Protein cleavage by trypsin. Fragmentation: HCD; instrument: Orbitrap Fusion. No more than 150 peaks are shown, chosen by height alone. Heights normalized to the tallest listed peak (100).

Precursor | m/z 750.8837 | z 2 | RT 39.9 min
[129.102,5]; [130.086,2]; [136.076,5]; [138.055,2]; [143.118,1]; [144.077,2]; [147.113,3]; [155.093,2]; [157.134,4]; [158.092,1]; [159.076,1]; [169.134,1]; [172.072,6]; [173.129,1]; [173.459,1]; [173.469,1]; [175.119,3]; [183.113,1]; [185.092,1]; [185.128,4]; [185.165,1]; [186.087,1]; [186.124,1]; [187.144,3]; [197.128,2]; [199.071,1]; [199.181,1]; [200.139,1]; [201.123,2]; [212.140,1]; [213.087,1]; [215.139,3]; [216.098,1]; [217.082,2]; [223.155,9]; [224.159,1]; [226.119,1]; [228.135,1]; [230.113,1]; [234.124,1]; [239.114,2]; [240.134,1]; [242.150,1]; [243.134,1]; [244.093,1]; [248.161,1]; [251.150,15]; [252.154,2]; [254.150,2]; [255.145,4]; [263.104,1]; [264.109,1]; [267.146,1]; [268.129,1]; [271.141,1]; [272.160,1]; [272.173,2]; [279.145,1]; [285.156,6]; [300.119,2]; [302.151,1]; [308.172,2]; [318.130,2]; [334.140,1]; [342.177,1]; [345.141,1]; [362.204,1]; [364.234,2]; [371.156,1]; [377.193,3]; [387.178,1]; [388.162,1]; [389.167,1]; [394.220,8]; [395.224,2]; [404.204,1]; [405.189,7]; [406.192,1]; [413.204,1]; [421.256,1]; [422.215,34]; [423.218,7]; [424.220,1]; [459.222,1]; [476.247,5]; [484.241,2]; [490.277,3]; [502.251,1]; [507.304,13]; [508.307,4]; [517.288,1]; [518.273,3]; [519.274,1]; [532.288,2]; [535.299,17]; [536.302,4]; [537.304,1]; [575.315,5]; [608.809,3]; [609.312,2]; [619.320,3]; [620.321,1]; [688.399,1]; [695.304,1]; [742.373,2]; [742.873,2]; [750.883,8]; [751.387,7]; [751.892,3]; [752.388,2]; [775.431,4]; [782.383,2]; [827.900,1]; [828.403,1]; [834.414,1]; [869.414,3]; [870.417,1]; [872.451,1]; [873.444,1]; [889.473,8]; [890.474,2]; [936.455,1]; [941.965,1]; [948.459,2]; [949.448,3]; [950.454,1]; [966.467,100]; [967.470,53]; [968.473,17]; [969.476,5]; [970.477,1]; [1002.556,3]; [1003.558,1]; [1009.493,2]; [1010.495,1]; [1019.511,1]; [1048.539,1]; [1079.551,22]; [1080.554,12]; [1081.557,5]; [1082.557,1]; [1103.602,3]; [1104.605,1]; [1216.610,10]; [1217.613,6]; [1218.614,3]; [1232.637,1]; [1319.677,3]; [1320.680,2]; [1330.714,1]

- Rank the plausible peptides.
  NGLHLPSYSPYPR, probability 99%

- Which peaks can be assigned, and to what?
  966.47 y8 | 967.47 y8 isotope | 422.22 b4 | 1079.55 y9 | 968.47 y8 2nd isotope | 535.30 b5 | 251.15 internal LH | 507.30 a5 | 1080.55 y9 isotope | 1216.61 y10 | 223.16 internal LH-CO | 394.22 a4 | 750.88 prec 2+ | 405.19 b4-NH3 | 423.22 b4 isotope | 751.39 prec 2+ isotope | 1217.61 y10 isotope | 285.16 b3 | 172.07 b2 | 136.08 immonium Y | 1081.56 y9 2nd isotope | 969.48 y8 3rd isotope | 255.15 y2-NH3 | 536.30 b5 isotope | 508.31 a5 isotope | 751.89 prec 2+ 2nd isotope | 518.27 b5-NH3 | 175.12 y1 | 869.41 y7 | 1218.61 y10 2nd isotope | 949.45 y8-NH3 | 619.32 y5 | 608.81 y10 2+ | 532.29 y4 | 742.37 prec-NH3 2+ | 742.87 prec-NH3 2+ isotope | 272.17 y2 | 308.17 internal GLH | 609.31 y10 2+ isotope | 948.46 y8-H2O | 782.38 y6 | 252.15 internal LH isotope | 364.23 internal LHL | 752.39 prec 2+ 3rd isotope | 395.22 a4 isotope | 144.08 a2 | 1082.56 y9 3rd isotope | 406.19 b4-NH3 isotope | 424.22 b4 2nd isotope | 870.42 y7 isotope | 404.20 b4-H2O | 950.45 y8-NH3 isotope | 519.27 b5-NH3 isotope | 695.30 internal PSYSPY | 267.15 b3-H2O | 620.32 y5 isotope | 224.16 internal LH-CO isotope | 537.30 b5 2nd isotope | 185.09 internal PS | 421.26 internal GLHL | 158.09 y1-NH3 | 517.29 b5-H2O | 268.13 b3-NH3

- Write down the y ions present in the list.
  y1, y2, y4, y5, y6, y7, y8, y9 and y10.